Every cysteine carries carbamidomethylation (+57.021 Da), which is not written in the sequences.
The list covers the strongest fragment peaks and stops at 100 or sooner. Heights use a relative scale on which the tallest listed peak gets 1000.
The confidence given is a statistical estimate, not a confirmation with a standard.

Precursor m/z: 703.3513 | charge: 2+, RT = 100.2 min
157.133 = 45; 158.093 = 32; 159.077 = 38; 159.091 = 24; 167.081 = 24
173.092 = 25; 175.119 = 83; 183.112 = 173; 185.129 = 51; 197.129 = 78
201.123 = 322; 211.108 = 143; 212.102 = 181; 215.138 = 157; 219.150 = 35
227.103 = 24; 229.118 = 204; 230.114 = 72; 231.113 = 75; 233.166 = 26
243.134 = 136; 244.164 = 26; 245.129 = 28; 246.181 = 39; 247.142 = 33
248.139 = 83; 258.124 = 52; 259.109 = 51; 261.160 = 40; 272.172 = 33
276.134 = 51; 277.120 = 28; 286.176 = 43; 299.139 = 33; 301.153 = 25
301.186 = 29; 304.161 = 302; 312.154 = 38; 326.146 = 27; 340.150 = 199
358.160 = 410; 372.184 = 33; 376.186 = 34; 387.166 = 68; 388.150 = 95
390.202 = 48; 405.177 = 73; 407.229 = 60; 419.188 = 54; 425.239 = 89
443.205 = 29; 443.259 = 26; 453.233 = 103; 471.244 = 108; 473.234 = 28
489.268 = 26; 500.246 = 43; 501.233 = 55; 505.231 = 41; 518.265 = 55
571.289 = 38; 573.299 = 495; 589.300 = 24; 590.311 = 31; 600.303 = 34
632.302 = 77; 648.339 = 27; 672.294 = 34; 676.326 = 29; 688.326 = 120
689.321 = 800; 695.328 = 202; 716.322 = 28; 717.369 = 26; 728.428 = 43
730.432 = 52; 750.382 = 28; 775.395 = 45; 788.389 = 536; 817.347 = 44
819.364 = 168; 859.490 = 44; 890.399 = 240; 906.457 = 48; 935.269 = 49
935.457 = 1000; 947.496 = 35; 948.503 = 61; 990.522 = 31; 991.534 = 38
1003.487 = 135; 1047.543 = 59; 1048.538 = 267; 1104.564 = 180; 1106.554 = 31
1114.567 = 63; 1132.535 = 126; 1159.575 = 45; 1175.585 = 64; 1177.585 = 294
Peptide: EVEIFVGNVDER
Confidence in the match: near certain, 99%
PTMs: none
Theoretical neutral mass: 1404.6885 Da
Precursor mass error: -0.3 ppm
Bond coverage: 9 of 11
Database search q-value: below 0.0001
Protein's organism: Aquifex aeolicus
Order not fixed by the main ion series: E1-V2, N8-V9
Fragment annotation:
ion	m/z
y1-NH3	158.09
y1	175.12
a2	201.12
b2-H2O	211.11
internal-EI-CO	215.14
internal-FV-CO	219.15
b2	229.12
internal-IF-CO	233.17
internal-EI	243.13
internal-FV	247.14
internal-IF	261.16
y2	304.16
b3-H2O	340.15
b3	358.16
internal-EIF	390.20
y3	419.19
b4-H2O	453.23
b4	471.24
internal-VEIF	489.27
y4-H2O	500.25
y4-NH3	501.23
y10++	589.30
b5-H2O	600.30
y5	632.30
y6-NH3	672.29
y6	689.32
y7	788.39
y8	935.46
y9	1048.54
y10-H2O	1159.58
y10	1177.59
Probably mixed in: QFELAMDPETAR/2 at m/z 704.33, with b2 276.13, b3 405.18, y5 573.30, y6 688.33, y7 819.36, y8 890.40, y9 1003.49, y10 1132.54

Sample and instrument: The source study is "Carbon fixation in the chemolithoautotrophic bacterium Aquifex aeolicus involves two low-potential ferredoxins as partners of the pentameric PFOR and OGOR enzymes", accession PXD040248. The sample originates from Aquifex aeolicus. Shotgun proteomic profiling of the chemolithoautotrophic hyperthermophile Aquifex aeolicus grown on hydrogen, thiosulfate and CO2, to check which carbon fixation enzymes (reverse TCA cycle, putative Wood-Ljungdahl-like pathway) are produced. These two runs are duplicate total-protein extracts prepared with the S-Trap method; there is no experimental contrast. Proteins were subjected to digestion with trypsin. Fragmentation by HCD; spectra measured on Q Exactive.